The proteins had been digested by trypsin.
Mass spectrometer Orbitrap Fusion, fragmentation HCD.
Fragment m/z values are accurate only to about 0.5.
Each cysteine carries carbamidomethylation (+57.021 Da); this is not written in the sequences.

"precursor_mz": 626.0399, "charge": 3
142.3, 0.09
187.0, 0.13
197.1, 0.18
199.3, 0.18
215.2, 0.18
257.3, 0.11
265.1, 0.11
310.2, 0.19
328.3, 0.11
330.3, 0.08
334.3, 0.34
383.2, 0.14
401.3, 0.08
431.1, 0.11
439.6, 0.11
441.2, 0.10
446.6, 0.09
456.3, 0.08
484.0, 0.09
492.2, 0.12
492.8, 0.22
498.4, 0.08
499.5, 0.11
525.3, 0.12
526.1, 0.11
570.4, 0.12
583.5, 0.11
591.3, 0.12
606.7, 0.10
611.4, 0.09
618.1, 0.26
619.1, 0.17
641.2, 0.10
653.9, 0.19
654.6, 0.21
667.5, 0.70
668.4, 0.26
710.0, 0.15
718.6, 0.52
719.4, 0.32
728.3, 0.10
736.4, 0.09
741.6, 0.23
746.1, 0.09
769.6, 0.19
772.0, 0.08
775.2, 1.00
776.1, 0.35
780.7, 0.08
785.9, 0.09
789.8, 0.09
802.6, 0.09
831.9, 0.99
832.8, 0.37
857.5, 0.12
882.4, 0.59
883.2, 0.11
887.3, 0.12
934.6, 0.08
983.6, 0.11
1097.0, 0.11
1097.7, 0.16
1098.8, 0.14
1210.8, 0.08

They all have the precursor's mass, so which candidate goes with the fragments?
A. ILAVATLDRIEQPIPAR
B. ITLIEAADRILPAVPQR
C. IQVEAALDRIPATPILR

Choice B, ITLIEAADRILPAVPQR.

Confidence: 0.99
Fragment assignments: y4+ at 499.5 | y6+ at 667.5 | y6++ at 334.3 | y7+ at 780.7 | y9++ at 525.3 | y13++ at 718.6 | y14++ at 775.2 | y15++ at 831.9 | y16++ at 882.4 | b2+ at 215.2 | b3+ at 328.3 | b4+ at 441.2 | b6+ at 641.2 | b9+ at 983.6 | b9++ at 492.8 | b2-H2O+ at 197.1 | b3-H2O+ at 310.2 | y5+ or b5+ at 570.4 | y12++ or b12++ at 653.9 | y6+ isotope at 668.4